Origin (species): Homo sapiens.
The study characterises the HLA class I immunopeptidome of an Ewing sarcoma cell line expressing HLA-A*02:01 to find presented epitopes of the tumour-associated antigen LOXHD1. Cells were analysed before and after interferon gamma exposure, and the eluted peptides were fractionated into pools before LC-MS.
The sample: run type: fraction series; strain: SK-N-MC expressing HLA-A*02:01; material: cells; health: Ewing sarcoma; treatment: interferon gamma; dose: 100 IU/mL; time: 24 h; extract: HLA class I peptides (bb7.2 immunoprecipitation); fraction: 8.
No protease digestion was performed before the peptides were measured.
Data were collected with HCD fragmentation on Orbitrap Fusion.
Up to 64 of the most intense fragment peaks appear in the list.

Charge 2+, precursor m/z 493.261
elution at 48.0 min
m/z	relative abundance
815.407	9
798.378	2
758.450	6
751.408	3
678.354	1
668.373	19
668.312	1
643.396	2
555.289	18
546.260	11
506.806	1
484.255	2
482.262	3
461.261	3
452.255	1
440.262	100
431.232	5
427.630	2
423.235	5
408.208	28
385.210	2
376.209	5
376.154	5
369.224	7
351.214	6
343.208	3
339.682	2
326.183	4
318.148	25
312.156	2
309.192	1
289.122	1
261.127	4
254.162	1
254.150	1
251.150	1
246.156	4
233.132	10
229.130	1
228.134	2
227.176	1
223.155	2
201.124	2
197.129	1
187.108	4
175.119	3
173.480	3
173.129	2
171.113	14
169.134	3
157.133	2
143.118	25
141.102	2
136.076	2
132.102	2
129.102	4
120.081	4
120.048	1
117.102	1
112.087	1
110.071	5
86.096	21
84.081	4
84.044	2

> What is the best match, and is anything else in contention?
VSMIDPPRA
Reliability: secure, 99%

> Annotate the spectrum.
y(2) +RA	246.156
y(3) +P	343.208
y(4) +P	440.262
y(5) +D	555.289
y(6) +I	668.373
b(2) +VS	187.108
b(3) +M	318.148
b(4) +I	431.232
b(5) +D	546.260
y(2)-NH3	229.130
y(3)-NH3	326.183
y(4)-NH3	423.235
p-H2O++	484.255
internal-PR	254.162
internal-PPR	351.214
Imm-L/I	86.096
Imm-R-NH3	112.087

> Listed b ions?
b2, b3, b4 and b5.